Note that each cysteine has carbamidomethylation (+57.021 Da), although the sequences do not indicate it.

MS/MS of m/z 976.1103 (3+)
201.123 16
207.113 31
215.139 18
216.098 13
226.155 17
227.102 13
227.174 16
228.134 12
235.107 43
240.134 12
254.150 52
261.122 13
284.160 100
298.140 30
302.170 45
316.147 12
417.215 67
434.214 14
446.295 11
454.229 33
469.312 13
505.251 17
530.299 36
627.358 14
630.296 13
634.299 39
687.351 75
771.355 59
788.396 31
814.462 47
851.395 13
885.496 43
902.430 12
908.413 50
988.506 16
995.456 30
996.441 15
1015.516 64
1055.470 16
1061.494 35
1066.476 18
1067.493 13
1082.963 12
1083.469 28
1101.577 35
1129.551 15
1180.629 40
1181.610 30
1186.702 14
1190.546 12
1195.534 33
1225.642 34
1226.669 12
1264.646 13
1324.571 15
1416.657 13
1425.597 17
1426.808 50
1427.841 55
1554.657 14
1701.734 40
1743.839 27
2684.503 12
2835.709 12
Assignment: STLMNTLFNTTFETEEASHHEACVR with an M+1 precursor - 80%; or STLMNTLFN[+0.9840]TTFETEEASHHEACVR - 10%
The 1 Da shift has two readings: isotope or deamidation.
From protein: Septin-8 (SEPTIN8, Q92599) | Species: Homo sapiens | Measured neutral mass: 2925.309 Da (M+1 peak)
Peak assignments, assuming the first:
201.123 16 unassigned
207.113 31 unassigned
215.139 18 unassigned
216.098 13 unassigned
226.155 17 unassigned
227.102 13 unassigned
227.174 16 unassigned
228.134 12 unassigned
235.107 43 unassigned
240.134 12 unassigned
254.150 52 unassigned
261.122 13 unassigned
284.160 100 b3-H2O
298.140 30 unassigned
302.170 45 b3
316.147 12 unassigned
417.215 67 unassigned
434.214 14 y3
446.295 11 unassigned
454.229 33 unassigned
469.312 13 unassigned
505.251 17 y4
530.299 36 unassigned
627.358 14 unassigned
630.296 13 b6-H2O
634.299 39 y5
687.351 75 unassigned
771.355 59 y6
788.396 31 unassigned
814.462 47 unassigned
851.395 13 unassigned
885.496 43 unassigned
902.430 12 unassigned
908.413 50 y7
988.506 16 unassigned
995.456 30 y8
996.441 15 unassigned
1015.516 64 unassigned
1055.470 16 unassigned
1061.494 35 unassigned
1066.476 18 y9
1067.493 13 unassigned
1082.963 12 y18++
1083.469 28 y18++ M+1
1101.577 35 unassigned
1129.551 15 unassigned
1180.629 40 unassigned
1181.610 30 unassigned
1186.702 14 unassigned
1190.546 12 unassigned
1195.534 33 y10
1225.642 34 unassigned
1226.669 12 unassigned
1264.646 13 unassigned
1324.571 15 y11
1416.657 13 unassigned
1425.597 17 y12
1426.808 50 unassigned
1427.841 55 unassigned
1554.657 14 y13
1701.734 40 y14
1743.839 27 unassigned
2684.503 12 unassigned
2835.709 12 unassigned

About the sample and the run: The biological material was derived from Homo sapiens. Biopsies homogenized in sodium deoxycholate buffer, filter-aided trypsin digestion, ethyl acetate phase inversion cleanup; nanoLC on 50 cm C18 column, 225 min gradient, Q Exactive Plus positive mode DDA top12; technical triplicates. Recorded for this sample: material: colon mucosa biopsy; clinical group: rheumatoid arthritis, gastrointestinal healthy; method: label-free LC-MS/MS, Q Exactive Plus, positive DDA. Proteolytic enzyme: trypsin. The fragmentation method was HCD.